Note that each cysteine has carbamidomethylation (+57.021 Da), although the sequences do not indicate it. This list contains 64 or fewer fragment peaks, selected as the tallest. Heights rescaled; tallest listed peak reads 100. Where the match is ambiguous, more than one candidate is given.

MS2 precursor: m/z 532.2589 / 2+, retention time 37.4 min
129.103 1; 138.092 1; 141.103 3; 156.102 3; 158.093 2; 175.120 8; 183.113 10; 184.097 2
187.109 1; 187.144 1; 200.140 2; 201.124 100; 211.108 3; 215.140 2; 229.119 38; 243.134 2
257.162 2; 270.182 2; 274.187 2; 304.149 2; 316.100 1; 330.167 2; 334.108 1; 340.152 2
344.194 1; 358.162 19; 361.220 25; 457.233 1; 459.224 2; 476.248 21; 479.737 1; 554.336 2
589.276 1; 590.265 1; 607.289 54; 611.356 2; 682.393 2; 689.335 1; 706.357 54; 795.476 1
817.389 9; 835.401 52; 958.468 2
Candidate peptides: {"N[+0.9840]LEVMDSVR": "almost certain, 99%"}
Elemental formula: C43H74N12O17S; Calculated monoisotopic mass: 1062.5016 Da; Intensity explained: 92%; Protein: Protein Wnt-4 (WNT4, P56705); Protein's organism: Homo sapiens; Neutral mass: 1062.503 Da; Order not fixed by the main ion series: N1-L2
Annotation: y1-NH3 158.093; y1 175.120; int. SV 187.109; a2 201.124; b2-H2O 211.108; int. LE-CO 215.140; b2 229.119; int. LE 243.134; y2-NH3 257.162; y2 274.187; y5++ 304.149; a3 330.167; int. MDS 334.108; b3-H2O 340.152; y3-NH3 344.194; b3 358.162; y3 361.220; b4 457.233; y4-NH3 459.224; y4 476.248; y5-H2O 589.276; y5-NH3 590.265; y5 607.289; y6-NH3 689.335; y6 706.357; y7-H2O 817.389; y7 835.401

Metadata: Sample: Homo sapiens. Protein cleavage by trypsin. Dissociation method: HCD.